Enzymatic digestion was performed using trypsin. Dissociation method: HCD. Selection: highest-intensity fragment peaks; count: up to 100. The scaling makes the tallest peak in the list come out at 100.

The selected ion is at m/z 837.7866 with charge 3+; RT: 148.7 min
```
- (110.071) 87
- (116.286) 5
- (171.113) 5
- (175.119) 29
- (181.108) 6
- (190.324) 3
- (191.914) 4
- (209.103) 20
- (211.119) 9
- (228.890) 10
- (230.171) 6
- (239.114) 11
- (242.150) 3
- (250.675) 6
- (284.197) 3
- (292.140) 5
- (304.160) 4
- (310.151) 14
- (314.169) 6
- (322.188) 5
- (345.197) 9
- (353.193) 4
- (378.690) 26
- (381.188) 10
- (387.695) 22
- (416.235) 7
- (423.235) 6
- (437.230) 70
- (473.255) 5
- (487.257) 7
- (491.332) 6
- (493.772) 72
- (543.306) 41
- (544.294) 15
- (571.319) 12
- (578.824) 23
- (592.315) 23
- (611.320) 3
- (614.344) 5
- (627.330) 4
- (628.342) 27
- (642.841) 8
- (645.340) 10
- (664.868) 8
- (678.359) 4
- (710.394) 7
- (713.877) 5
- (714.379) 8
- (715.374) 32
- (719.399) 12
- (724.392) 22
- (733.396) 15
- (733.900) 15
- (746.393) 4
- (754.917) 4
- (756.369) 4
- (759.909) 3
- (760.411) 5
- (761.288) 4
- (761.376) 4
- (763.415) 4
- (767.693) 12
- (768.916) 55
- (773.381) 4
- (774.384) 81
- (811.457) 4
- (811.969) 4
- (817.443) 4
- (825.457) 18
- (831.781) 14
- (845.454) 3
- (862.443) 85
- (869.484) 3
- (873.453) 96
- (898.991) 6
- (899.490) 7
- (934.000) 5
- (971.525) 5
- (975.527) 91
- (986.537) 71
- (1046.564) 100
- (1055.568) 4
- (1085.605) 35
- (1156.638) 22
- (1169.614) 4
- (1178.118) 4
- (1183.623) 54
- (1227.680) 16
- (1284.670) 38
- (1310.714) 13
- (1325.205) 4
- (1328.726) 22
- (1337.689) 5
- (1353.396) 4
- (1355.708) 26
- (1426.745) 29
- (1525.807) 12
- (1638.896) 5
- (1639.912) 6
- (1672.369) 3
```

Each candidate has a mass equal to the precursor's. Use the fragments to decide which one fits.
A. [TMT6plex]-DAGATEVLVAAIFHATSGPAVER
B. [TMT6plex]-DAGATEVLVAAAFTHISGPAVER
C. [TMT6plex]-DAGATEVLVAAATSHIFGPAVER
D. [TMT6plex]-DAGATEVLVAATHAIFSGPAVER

Answer: D
A count of matched b and y ions gives 28 for A, 28 for B, 26 for C and 37 for D.

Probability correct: 99%
Labelled peaks: 175.119 y1 | 304.160 y2 | 571.319 y5 | 628.342 y6 | 715.374 y7 | 862.443 y8 | 975.527 y9 | 1046.564 y10 | 1183.623 y11 | 592.315 y11++ | 1284.670 y12 | 642.841 y12++ | 1355.708 y13 | 678.359 y13++ | 1426.745 y14 | 713.877 y14++ | 1525.807 y15 | 763.415 y15++ | 1638.896 y16 | 869.484 y17++ | 934.000 y18++ | 345.197 b1 | 416.235 b2 | 473.255 b3 | 544.294 b4 | 645.340 b5 | 774.384 b6 | 873.453 b7 | 986.537 b8 | 1085.605 b9 | 1156.638 b10 | 1227.680 b11 | 1328.726 b12 | 733.396 b13++ | 768.916 b14++ | 825.457 b15++ | 898.991 b16++ | 611.320 y6-NH3 | 1337.689 y13-H2O | 627.330 b5-H2O | 756.369 b6-H2O | 1310.714 b12-H2O | 724.392 b13-H2O++ | 759.909 b14-H2O++ | 746.393 a6 | 845.454 a7 | 831.781 precursor-H2O+++ | 171.113 int VA | 181.108 int HA-CO | 209.103 int HA | 211.119 int TH-CO | 239.114 int TH | 242.150 int VAA | 284.197 int LVA | 292.140 int ATH-H2O | 310.151 int ATH | 322.188 int HAI | 381.188 int AATH | 423.235 int THAI | 110.071 Imm-H | 230.171 cleaved tag | 714.379 y14++ iso1 | 733.900 b13++ iso1 | 760.411 b14-H2O++ iso1 | 899.490 b16++ iso1 | 1639.912 y16 iso1